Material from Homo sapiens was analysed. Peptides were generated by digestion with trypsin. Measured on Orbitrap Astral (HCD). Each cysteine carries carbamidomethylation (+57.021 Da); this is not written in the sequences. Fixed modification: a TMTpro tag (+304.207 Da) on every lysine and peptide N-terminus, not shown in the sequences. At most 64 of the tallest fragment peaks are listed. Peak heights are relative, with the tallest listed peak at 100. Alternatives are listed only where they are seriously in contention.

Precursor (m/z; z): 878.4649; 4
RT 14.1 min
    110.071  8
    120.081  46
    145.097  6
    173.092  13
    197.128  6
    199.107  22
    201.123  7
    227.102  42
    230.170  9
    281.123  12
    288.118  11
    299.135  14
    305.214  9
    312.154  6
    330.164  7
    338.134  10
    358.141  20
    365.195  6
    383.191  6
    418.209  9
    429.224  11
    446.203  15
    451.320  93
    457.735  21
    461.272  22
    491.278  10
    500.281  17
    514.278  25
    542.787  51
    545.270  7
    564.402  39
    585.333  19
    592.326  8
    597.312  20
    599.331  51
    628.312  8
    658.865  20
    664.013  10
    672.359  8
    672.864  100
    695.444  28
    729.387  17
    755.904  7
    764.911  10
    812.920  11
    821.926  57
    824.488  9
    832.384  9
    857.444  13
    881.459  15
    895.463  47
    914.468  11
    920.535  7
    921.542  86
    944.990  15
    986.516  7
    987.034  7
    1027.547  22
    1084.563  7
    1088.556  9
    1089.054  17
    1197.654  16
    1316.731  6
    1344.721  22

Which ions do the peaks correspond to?
110.071 -> imm. H; 120.081 -> imm. F; 145.097 -> int(TA-28); 173.092 -> int(TA); 199.107 -> int(EP-28); 201.123 -> int(VT); 227.102 -> int(EP); 281.123 -> int(PSN-18); 288.118 -> int(TAD); 299.135 -> int(PSN); 305.214 -> whole tag; 312.154 -> int(DLT-18); 330.164 -> int(DLT); 358.141 -> int(PEM); 365.195 -> b4^2+; 429.224 -> b5^2+; 446.203 -> int(FPSN); 451.320 -> y1; 457.735 -> b6^2+; 461.272 -> y5^2+; 491.278 -> b2; 514.278 -> b7^2+; 542.787 -> b8^2+; 545.270 -> int(PSNFV); 564.402 -> y2; 592.326 -> b3; 599.331 -> b9^2+; 672.864 -> b10^2+; 695.444 -> y3; 729.387 -> b4; 755.904 -> b12-18^2+; 764.911 -> b12^2+; 812.920 -> b13-18^2+; 821.926 -> b13^2+; 824.488 -> y4; 857.444 -> b5; 895.463 -> b14^2+; 914.468 -> b6; 921.542 -> y5; 944.990 -> b15^2+; 986.516 -> b16-18^2+; 1027.547 -> b7; 1084.563 -> b8; 1088.556 -> b18^2+; 1089.054 -> b18^2+ 13C; 1197.654 -> b9; 1316.731 -> a10; 1344.721 -> b10

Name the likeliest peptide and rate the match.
{"GETHQGIGLFPSNFVTADLTAEPEMIK": "very high"}

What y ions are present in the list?
y1, y2, y3, y4 and y5.

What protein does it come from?
Signal transducing adapter molecule 1 (STAM, Q92783), residues 250 to 276.

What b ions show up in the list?
b2, b3, b4, b5, b6, b7, b8, b9, b10, b12, b13, b14, b15 and b18.

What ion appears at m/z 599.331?
The peak at m/z 599.331 is b9^2+: the first 9 residues (GETHQGIGL), charge 2+.